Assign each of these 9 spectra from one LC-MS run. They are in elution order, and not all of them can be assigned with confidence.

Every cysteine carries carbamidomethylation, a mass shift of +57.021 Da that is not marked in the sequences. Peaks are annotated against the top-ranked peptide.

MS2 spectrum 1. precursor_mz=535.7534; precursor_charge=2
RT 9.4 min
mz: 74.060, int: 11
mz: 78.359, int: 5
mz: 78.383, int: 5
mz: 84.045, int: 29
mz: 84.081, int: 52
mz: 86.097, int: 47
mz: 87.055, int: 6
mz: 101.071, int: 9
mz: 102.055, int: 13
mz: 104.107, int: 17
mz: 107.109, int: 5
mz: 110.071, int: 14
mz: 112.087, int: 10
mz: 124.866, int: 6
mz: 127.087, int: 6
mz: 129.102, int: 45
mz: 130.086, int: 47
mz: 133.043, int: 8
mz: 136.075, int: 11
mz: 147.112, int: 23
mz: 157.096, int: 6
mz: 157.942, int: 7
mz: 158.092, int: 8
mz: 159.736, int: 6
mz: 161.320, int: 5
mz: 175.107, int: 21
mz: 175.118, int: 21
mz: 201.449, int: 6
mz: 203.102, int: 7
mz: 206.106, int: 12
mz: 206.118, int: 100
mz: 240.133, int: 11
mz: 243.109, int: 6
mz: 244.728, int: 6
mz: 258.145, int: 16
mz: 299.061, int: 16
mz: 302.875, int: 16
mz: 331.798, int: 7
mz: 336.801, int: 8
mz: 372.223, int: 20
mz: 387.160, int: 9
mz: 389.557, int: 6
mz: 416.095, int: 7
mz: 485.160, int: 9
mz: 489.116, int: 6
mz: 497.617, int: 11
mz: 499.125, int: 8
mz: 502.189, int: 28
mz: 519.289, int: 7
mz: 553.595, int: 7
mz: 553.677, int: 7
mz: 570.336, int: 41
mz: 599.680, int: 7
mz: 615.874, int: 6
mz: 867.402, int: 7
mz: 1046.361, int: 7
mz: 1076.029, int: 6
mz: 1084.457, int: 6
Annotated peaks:
ion	m/z
immonium K-17	84.081
y1-17	130.086
y1-18	129.102
immonium Q-17	84.045
y1	147.112
a2	175.107
y3	372.223
y2-17	258.145
a1	74.060
immonium Q	101.071
immonium C(cam)	133.043
y4	519.289
b2	203.102
y7	867.402
Sequences that fit:
- TTSTCFPQK selected as M+1 | 0.98
Order not fixed by the main ion series: S3-C5, P7-Q8

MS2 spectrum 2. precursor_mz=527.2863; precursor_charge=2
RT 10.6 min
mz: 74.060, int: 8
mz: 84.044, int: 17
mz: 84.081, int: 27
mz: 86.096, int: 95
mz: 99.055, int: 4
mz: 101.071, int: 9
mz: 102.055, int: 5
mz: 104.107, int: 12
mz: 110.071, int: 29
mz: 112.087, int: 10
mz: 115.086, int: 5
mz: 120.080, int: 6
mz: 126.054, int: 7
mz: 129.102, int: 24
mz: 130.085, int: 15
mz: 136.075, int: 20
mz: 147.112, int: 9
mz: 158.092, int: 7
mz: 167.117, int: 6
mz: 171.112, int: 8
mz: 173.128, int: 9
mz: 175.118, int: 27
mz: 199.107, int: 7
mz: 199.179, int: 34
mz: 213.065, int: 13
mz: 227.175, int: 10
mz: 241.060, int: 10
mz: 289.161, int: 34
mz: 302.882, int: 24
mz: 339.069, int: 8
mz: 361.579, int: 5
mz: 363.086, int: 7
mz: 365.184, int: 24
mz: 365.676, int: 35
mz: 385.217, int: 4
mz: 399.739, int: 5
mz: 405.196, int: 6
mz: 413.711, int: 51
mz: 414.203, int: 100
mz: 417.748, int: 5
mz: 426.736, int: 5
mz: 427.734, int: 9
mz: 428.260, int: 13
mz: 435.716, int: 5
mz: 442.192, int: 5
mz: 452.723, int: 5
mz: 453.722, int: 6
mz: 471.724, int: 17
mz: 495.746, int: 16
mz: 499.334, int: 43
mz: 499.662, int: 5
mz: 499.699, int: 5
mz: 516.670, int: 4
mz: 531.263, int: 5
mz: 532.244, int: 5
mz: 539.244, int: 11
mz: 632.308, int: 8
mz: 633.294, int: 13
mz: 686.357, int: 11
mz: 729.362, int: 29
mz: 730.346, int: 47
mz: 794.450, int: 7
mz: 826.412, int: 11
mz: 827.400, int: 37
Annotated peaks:
ion	m/z
y7(2+)	414.203
immonium L/I	86.096
y6	730.346
y7	827.400
y6(2+)	365.676
a2	199.179
y2	289.161
y1	175.118
immonium Q-17	84.044
y5	633.294
internal PPTQN[Deamidated]	539.244
immonium R-17	112.087
b2	227.175
immonium Q	101.071
immonium T	74.060
internal PT-28	171.112
y1-17	158.092
internal PT	199.107
y7-18(2+)	405.196
internal PTQN[Deamidated]	442.192
y4	532.244
Sequences that fit:
- LLPPTQN[Deamidated]NR | 0.60
- LLPPTQ[Deamidated]NNR | 0.30
- LLPPTQNN[Deamidated]R | 0.05
Localization is not certain.

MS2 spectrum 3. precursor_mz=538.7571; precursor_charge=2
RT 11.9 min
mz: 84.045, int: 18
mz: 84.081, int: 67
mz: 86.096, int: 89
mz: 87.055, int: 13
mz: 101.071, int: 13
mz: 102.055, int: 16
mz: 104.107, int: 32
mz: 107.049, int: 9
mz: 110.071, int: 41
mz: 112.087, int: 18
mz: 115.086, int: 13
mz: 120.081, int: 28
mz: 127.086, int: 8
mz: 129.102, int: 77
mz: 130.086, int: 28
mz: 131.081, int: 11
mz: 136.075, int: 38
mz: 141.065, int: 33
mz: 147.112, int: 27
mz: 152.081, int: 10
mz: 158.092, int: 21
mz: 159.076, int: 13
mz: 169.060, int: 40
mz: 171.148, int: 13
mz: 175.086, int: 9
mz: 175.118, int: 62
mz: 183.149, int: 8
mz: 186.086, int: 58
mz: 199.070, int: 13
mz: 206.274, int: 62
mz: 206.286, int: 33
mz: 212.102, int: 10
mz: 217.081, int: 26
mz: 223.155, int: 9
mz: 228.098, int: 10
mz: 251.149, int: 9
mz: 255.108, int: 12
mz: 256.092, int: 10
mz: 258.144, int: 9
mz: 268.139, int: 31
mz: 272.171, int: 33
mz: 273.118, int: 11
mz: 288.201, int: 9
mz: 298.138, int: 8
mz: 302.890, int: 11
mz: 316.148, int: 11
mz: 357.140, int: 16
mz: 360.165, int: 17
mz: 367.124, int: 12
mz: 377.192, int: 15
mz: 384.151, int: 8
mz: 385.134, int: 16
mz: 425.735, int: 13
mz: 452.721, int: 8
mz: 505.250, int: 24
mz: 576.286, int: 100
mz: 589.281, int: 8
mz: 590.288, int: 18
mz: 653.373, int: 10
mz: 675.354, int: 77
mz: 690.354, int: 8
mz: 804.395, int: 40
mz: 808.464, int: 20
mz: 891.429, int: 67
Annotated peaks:
ion	m/z
y4	576.286
y5	675.354
y7	891.429
y1	175.118
b2	186.086
b2-17	169.060
y6	804.395
y3	505.250
a2	158.092
immonium R-17	112.087
immonium E-18	84.045
y2-17	360.165
b4-17	385.134
immonium E	102.055
y2	377.192
immonium Q	101.071
immonium N	87.055
b3-18	255.108
internal SEV	316.148
b3	273.118
b3-17	256.092
b4-18	384.151
internal SEV-18	298.138
Sequences that fit:
- ANSEVAQW[Oxidation]R | 0.90
Mass error: -4.7 ppm | Order not fixed by the main ion series: A1-N2

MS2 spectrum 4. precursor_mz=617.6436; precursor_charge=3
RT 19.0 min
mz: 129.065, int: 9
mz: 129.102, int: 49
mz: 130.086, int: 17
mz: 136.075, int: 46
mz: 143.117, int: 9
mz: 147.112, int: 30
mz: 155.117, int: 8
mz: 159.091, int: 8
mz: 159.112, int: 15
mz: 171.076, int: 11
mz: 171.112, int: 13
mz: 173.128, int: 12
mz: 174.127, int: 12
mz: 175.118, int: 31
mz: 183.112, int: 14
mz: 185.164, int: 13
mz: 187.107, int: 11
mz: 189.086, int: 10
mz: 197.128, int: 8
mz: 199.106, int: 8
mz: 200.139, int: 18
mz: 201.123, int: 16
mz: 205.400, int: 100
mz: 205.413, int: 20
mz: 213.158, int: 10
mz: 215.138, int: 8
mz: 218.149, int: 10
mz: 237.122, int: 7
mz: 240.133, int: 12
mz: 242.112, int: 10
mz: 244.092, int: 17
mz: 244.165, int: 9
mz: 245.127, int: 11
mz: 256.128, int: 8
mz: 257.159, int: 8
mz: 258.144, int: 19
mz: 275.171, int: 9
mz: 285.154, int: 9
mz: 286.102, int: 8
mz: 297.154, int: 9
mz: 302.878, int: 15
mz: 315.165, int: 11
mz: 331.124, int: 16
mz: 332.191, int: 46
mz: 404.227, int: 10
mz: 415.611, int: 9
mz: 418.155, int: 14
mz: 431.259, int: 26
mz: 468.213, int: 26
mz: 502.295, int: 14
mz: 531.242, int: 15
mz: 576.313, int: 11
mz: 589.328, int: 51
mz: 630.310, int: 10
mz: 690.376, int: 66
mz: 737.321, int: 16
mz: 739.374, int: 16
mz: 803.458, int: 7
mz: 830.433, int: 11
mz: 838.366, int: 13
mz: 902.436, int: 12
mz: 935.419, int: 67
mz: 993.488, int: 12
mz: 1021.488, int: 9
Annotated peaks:
ion	m/z
y7	690.376
y6	589.328
y1-18	129.102
y3	332.191
y1	147.112
y4	431.259
y2-17	258.144
y1-17	130.086
internal SDQ	331.124
a2	159.112
y5	502.295
internal SSDQ	418.155
b2	187.107
y3-17	315.165
b6	630.310
internal VGQ	285.154
y2	275.171
y2-18	257.159
b3-18	256.128
y8	803.458
Sequences that fit:
- VSSDQLSSENLTSAVGQK selected as M+1 | 0.98
Order not fixed by the main ion series: V1-S2, S3-L6, S7-N10

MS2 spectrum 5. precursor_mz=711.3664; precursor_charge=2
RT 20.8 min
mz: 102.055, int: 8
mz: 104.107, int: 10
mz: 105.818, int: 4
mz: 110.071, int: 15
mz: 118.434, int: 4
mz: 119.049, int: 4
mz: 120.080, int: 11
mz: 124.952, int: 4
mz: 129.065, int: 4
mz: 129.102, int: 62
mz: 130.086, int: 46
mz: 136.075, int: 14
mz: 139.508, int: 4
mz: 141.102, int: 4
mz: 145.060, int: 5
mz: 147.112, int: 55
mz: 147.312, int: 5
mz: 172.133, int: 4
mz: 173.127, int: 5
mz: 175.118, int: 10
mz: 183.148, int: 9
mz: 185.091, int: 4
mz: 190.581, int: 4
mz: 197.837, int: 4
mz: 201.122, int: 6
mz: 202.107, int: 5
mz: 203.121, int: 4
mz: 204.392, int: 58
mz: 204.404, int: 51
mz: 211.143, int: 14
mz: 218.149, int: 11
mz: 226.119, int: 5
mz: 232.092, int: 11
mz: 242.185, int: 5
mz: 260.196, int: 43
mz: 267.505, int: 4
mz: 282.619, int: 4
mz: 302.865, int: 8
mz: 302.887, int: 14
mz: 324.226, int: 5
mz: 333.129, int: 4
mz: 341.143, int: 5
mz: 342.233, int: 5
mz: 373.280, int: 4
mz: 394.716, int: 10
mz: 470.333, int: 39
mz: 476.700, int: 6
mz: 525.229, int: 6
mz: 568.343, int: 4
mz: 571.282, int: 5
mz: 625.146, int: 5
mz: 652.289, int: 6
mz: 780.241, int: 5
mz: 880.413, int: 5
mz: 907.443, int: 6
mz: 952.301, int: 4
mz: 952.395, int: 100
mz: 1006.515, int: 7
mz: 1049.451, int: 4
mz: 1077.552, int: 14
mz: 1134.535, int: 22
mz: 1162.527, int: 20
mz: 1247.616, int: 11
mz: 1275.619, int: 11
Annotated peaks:
ion	m/z
b10	952.395
y1-18	129.102
y1	147.112
y1-17	130.086
y2	260.196
y4	470.333
a12	1134.535
b12	1162.527
internal PI	211.143
y10	1077.552
a13	1247.616
b3	232.092
b13	1275.619
internal PI-28	183.148
y9	1006.515
b7	652.289
y8	907.443
internal SL	201.122
internal SL-28	173.127
b2	145.060
y2-18	242.185
internal PIL	324.226
b11	1049.451
y3	373.280
Sequences that fit:
- SGSLAVDNADPILK with a sodium ion in place of a proton (+21.982 Da) (unlocalised) | 0.90

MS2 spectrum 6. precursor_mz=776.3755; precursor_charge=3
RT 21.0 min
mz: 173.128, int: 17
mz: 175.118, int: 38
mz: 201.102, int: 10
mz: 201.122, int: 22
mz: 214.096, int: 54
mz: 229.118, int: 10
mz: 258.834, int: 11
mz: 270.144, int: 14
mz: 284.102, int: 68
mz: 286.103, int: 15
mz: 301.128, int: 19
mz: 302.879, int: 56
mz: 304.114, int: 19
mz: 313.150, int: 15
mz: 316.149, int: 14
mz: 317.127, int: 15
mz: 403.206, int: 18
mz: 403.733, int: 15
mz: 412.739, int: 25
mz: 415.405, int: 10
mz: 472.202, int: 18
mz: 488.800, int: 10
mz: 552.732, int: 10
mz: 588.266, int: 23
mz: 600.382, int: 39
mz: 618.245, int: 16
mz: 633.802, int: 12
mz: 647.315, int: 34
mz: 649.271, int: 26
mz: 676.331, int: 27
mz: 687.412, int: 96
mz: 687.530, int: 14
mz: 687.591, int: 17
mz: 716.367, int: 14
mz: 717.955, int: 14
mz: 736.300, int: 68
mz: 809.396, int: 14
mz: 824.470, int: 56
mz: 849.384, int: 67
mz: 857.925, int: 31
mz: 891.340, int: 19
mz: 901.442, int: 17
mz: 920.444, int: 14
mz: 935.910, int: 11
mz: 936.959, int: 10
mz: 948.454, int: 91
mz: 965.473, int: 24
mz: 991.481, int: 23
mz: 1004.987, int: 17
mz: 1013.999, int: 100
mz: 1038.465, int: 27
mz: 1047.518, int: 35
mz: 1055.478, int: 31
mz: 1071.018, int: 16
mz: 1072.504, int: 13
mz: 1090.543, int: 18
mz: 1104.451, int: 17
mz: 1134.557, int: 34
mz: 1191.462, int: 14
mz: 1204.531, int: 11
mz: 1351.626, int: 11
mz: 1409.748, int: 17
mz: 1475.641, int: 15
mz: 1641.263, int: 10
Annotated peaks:
ion	m/z
y21(2+)	1013.999
y7	687.412
b2-17	284.102
y8	824.470
y6	600.382
y1	175.118
y17(2+)	857.925
y21(3+)	676.331
y8(2+)	412.739
y20(2+)	965.473
b2	301.128
y14	1409.748
y18(2+)	901.442
y21-18(2+)	1004.987
y22(2+)	1071.018
y8-18(2+)	403.733
internal PGAS	313.150
b12	1191.462
y16(2+)	809.396
y19(2+)	936.959
Sequences that fit:
- WNPGASPADTGDVNVHSGIIAAR with a sodium ion in place of a proton (+21.982 Da); the site is not settled | 0.90

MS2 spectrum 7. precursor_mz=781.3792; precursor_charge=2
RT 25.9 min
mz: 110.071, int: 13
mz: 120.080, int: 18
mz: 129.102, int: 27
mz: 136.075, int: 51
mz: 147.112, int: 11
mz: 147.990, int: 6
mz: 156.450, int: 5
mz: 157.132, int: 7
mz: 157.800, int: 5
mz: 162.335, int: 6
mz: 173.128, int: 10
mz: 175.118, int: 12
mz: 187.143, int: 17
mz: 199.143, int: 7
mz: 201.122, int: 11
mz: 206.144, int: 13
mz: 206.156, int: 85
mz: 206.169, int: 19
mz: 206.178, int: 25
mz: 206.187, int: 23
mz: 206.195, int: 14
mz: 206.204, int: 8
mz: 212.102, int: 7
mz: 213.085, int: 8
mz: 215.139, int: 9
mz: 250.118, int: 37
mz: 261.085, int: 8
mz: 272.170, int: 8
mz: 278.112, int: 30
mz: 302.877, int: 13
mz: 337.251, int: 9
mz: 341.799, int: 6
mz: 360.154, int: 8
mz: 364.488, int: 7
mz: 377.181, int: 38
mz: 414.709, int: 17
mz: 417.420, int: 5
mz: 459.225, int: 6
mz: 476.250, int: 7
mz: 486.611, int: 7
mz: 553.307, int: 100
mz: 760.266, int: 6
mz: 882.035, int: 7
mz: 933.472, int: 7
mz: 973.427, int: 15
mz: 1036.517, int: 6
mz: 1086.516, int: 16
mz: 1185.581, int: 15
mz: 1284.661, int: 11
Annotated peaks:
ion	m/z
y5	553.307
immonium Y	136.075
b3	377.181
a2	250.118
b2	278.112
y9	1086.516
y10	1185.581
y8	973.427
y1	175.118
y11	1284.661
internal LS	201.122
internal LS-28	173.128
y2	272.170
b3-17	360.154
internal DP	213.085
b2-17	261.085
internal VV	199.143
b4	476.250
b4-17	459.225
Sequences that fit:
- NYVVLSW[Dioxidation]DPPSPR | 0.85
Mass error: -8.6 ppm | Order not fixed by the main ion series: N1-Y2, S6-D8, P9-S11

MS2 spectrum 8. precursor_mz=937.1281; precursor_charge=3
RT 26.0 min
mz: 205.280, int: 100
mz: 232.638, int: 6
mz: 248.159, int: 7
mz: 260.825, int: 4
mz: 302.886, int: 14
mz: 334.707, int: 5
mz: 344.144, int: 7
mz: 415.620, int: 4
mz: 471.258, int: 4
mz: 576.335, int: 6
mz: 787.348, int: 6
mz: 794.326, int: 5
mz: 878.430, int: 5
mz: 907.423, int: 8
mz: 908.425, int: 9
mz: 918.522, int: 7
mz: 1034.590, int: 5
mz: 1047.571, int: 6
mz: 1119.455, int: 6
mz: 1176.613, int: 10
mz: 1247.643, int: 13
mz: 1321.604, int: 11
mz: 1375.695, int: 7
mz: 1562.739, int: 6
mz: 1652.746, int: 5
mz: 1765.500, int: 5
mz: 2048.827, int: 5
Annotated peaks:
ion	m/z
y11	1247.643
b12	1321.604
y10	1176.613
b8 13C	908.425
b8	907.423
y2	248.159
y12	1375.695
internal LDD	344.144
y8	918.522
y9	1047.571
y5	576.335
b14	1562.739
Sequences that fit:
- ALQEAHQQ[Deamidated]ALDDLQAEEDKVNTLTK | 0.35
- ALQEAHQ[Deamidated]QALDDLQAEEDKVNTLTK | 0.30
- ALQ[Deamidated]EAHQQALDDLQAEEDKVNTLTK | 0.20
Localization is not certain.

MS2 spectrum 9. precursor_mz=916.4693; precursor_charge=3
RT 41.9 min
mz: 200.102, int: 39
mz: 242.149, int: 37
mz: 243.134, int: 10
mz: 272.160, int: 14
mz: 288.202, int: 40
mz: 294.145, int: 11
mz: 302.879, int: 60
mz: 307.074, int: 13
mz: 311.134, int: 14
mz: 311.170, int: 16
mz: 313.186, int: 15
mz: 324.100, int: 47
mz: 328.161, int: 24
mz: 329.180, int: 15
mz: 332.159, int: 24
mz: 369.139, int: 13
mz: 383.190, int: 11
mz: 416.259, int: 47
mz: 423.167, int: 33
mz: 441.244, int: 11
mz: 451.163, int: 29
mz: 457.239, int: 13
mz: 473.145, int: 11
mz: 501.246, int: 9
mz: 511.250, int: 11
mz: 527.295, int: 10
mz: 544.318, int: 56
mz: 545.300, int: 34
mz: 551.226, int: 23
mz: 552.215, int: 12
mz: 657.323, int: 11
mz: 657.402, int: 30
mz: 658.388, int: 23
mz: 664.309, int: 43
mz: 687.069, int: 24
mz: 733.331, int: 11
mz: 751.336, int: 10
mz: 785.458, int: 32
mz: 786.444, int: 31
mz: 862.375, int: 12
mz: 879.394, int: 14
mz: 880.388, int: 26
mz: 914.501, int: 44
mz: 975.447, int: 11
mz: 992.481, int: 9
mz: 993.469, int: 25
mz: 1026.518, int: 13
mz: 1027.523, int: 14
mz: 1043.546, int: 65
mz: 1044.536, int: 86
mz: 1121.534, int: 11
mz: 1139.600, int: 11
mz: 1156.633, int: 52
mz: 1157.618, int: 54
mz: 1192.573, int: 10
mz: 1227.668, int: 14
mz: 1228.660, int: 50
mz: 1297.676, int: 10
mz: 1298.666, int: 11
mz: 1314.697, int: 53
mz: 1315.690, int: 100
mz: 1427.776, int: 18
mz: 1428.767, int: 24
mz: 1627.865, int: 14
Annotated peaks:
ion	m/z
y8	1043.546
y4	544.318
y11	1314.697
y9	1156.633
b2	324.100
y3	416.259
y7	914.501
b5	664.309
y2	288.202
internal QA	200.102
internal QL	242.149
b3	423.167
y6	785.458
y5	657.402
b7	880.388
b8	993.469
internal QAQ	328.161
b4	551.226
y12	1427.776
internal QLS-18	311.170
internal QLS	329.180
internal IQA	313.186
y10	1227.668
internal ISA	272.160
y8-17 13C	1027.523
y8-17	1026.518
b7-18	862.375
b6-18	733.331
internal IQAQ	441.244
b8-18	975.447
y9-17	1139.600
b9	1121.534
b6	751.336
b10	1192.573
internal Q[Deamidated]I	243.134
y4-17	527.295
y11-17	1297.676
internal CVQL	501.246
Sequences that fit:
- YCVQLSQ[Deamidated]IQAQISALEEQLQQIR | 0.75
- YCVQLSQIQ[Deamidated]AQISALEEQLQQIR | 0.10
- YCVQLSQIQAQ[Deamidated]ISALEEQLQQIR | 0.10
Localization is not certain.

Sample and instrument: The biological source of the sample is Mus musculus. Experimental condition: treatment: anti-DBT antibody pull-down. Digestion protease: trypsin. MS instrument: Q Exactive | fragmentation: HCD.